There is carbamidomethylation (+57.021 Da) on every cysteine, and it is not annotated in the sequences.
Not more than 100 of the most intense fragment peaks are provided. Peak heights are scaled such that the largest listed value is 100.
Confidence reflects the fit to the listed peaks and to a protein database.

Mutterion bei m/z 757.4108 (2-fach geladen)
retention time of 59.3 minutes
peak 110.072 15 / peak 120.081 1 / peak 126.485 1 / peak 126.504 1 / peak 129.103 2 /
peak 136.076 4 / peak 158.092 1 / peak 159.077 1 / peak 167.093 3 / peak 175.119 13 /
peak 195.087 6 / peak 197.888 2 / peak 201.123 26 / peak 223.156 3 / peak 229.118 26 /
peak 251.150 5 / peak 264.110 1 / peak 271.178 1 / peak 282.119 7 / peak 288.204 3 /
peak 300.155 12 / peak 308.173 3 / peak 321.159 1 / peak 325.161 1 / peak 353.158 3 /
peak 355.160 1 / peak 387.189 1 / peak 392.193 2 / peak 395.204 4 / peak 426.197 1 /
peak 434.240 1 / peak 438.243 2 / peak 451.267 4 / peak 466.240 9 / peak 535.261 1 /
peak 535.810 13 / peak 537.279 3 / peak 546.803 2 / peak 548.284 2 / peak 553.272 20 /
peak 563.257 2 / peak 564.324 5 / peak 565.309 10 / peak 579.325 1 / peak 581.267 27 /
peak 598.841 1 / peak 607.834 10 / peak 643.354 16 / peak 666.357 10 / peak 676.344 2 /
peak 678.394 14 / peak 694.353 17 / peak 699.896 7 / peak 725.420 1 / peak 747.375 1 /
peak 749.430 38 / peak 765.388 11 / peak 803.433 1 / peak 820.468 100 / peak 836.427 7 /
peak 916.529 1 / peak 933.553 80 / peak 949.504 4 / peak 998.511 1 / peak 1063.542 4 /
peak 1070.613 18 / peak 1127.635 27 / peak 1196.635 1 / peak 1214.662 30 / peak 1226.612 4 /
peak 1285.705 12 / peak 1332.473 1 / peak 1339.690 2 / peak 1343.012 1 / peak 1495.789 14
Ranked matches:
1) DLASGHLAALNYLR [0.99]
Molecular formula: C67H108N20O20 | Calculated monoisotopic mass: 1512.8049 Da | Explained intensity: 92% | Bonds covered: 13 of 13 | Measured neutral mass: 1512.807 Da | Termini: one end was not made by the enzyme | Order not shown by the fragments: none
Labelled peaks: 820.468 y7, 933.553 y8, 749.430 y6, 1214.662 y11, 1127.635 y10, 581.267 b6, 229.118 b2, 201.123 a2, 553.272 a6, 1070.613 y9, 694.353 b7, 643.354 y12++, 110.072 imm H, 678.394 y5, 535.810 y9++, 175.119 y1, 1285.705 y12, 300.155 b3, 765.388 b8, 666.357 a7, 607.834 y11++, 565.309 y4, 282.119 internal-SGH, 836.427 b9, 699.896 y13++, 195.087 internal-GH, 564.324 y10++, 251.150 internal-HL, 136.076 imm Y, 949.504 b10, 1226.612 b12, 1063.542 b11, 451.267 y3, 395.204 internal-SGHL, 353.158 internal-ASGH, 288.204 y2, 223.156 internal-HL-CO, 167.093 internal-GH-CO, 308.173 internal-GHL, 563.257 b6-H2O, 1339.690 b13, 676.344 b7-H2O, 548.284 y4-NH3, 159.077 internal-AS, 803.433 y7-NH3, 434.240 y3-NH3, 387.189 b4, 916.529 y8-NH3, 271.178 y2-NH3, 264.110 internal-SGH-H2O, 426.197 b5-H2O, 747.375 b8-H2O, 158.092 y1-NH3

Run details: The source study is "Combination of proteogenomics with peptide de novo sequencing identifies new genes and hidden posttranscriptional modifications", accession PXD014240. The sample derives from Sordaria macrospora. Proteogenomics study refining the genome annotation of the model fungus Sordaria macrospora by combining database searches, six-frame translation and de novo peptide sequencing. Wild-type mycelium was grown in different media (BMM, CM, SWG) and for different times (2 to 7 days) to cover developmental and physiological states, including detection of A-to-I RNA editing events. The sample: strain: R19027 (wild type); genotype: wild type; genome: PRJNA391581; material: mycelium; time: 7 days; medium: BMM liquid medium; method: trypsin digestion, pH 8. Proteolysis was carried out with trypsin.